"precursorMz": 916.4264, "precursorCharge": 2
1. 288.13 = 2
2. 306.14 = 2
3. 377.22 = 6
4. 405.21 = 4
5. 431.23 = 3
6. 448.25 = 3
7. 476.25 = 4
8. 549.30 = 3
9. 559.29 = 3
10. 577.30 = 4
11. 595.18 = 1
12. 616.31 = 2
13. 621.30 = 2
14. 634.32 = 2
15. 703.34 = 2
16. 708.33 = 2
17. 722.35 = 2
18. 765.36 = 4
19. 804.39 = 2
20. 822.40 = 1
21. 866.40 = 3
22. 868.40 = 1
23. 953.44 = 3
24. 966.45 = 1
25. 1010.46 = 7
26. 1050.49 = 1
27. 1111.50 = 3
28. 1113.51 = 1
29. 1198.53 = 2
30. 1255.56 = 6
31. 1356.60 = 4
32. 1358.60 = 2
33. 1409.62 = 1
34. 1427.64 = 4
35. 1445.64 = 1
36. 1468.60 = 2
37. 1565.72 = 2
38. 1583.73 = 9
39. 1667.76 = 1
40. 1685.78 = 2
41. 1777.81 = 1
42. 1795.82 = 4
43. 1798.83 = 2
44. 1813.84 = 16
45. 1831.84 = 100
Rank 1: FTGVATGSTGSTGSC[Carbamidomethyl]SVGAK
Conf.: 99%
Mods: carbamidomethylation on C15
Chemical formula: C74H122N22O30S
Precursor mass error: -1.9 ppm
Backbone bonds with an ion: 13 of 19
Order not fixed by the main ion series: F1-T2, C15-K20
Peak annotations: 621.30 y6; 708.33 y7; 765.36 y8; 866.40 y9; 953.44 y10; 1010.46 y11; 1111.50 y12; 1198.53 y13; 1255.56 y14; 1356.60 y15; 1427.64 y16; 1583.73 y18; 306.14 b3; 405.21 b4; 476.25 b5; 577.30 b6; 634.32 b7; 822.40 b9; 966.45 b11; 1409.62 y16-H2O; 1565.72 y18-H2O; 288.13 b3-H2O; 559.29 b6-H2O; 616.31 b7-H2O; 703.34 b8-H2O; 804.39 b9-H2O; 377.22 a4; 448.25 a5; 549.30 a6; 1831.84 p

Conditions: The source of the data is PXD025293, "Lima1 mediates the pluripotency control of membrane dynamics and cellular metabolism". Species: Mus musculus. Conditions of this sample: treatment: proximity-dependent biotinylation of Lima1 interactors; extract: anti-biotin antibody enrichment of biotinylated peptides. Digestion was done with trypsin. Data were collected on timsTOF Pro. The peak lists were processed by MaxQuant, which moves fragments of known charge to their 1+ m/z.